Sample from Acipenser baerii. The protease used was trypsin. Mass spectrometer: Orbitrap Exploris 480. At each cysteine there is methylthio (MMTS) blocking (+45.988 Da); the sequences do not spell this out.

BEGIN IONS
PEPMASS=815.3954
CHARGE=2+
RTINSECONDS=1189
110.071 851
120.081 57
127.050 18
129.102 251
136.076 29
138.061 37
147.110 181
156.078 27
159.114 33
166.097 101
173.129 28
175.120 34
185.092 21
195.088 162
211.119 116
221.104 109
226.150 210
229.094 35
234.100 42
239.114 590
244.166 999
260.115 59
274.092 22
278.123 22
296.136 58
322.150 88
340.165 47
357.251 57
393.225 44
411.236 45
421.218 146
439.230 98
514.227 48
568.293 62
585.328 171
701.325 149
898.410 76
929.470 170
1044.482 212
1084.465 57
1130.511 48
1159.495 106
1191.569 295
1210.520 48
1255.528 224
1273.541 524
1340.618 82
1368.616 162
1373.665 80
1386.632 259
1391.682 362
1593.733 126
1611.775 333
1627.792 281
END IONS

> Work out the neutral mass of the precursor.
1628.776 Da = 2 × (m/z − 1.00728).

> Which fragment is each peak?
- y2, 244.166
- y3, 357.251
- y6, 585.328
- y9, 929.470
- y10, 1044.482
- y11, 1191.569
- y13, 1391.682
- b2, 239.114
- b3, 340.165
- b4, 439.230
- b6, 701.325
- b11, 1159.495
- b12, 1273.541
- b13, 1386.632
- y1-H2O, 129.102
- y13-H2O, 1373.665
- b2-H2O, 221.104
- b3-H2O, 322.150
- b4-H2O, 421.218
- b5-H2O, 568.293
- b8-H2O, 898.410
- b9-H2O++, 514.227
- b10-H2O, 1084.465
- b12-H2O, 1255.528
- b13-H2O, 1368.616
- a2, 211.119
- a4, 411.236
- int(GGN), 229.094
- imm(H), 110.071
- imm(F), 120.081

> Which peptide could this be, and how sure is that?
HTTVFDNTEGGNIPK
Confidence in the match: confident

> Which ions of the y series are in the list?
y2, y3, y6, y9, y10, y11 and y13.

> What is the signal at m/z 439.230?
The peak at m/z 439.230 belongs to b4, i.e. the first 4 residues (HTTV), charge 1+.